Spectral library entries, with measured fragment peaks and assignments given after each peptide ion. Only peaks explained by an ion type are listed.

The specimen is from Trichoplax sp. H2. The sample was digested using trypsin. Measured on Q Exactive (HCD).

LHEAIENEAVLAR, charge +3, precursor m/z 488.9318
102.055 62 imm. E
110.072 31 imm. H
158.092 9 y1-NH3
175.119 53 y1
226.082 13 int(EN-H2O)
229.129 10 y2-NH3
244.092 12 int(EN)
246.155 33 y2
251.150 32 b2
359.240 68 y3
380.192 11 b3
451.229 32 b4
458.307 100 y4
529.345 67 y5
536.320 9 a5
564.312 26 b5
658.387 7 y6
Confidence: 99%

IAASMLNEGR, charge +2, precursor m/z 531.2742
84.045 2 imm. E-H2O
86.097 100 imm. L/I
102.055 1 imm. E
104.053 6 imm. M
131.082 1 int(AS-CO)
143.082 2 int(AA)
157.133 39 a2
158.092 1 y1-NH3
159.076 2 int(AS)
175.119 6 y1
185.128 47 b2
232.139 6 y2
256.165 7 b3
272.107 2 int(ASM-H2O)
290.117 1 int(ASM)
325.188 1 b4-H2O
458.202 1 y4-NH3
475.225 9 y4
588.308 19 y5
719.345 8 y6
806.379 16 y7
859.415 2 y8-H2O
877.417 25 y8
948.455 8 y9
Confidence: 99%

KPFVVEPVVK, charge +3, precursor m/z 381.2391
84.045 64 imm. E-H2O
84.081 62 imm. K-NH3
102.055 23 imm. E
120.081 100 imm. F
129.102 58 y1-H2O
130.086 24 y1-NH3
147.113 45 y1
173.128 40 y3++
221.655 18 y4++
226.155 12 b2
246.181 20 y2
442.305 19 y4
472.290 55 b4
571.362 24 b5
Confidence: 99%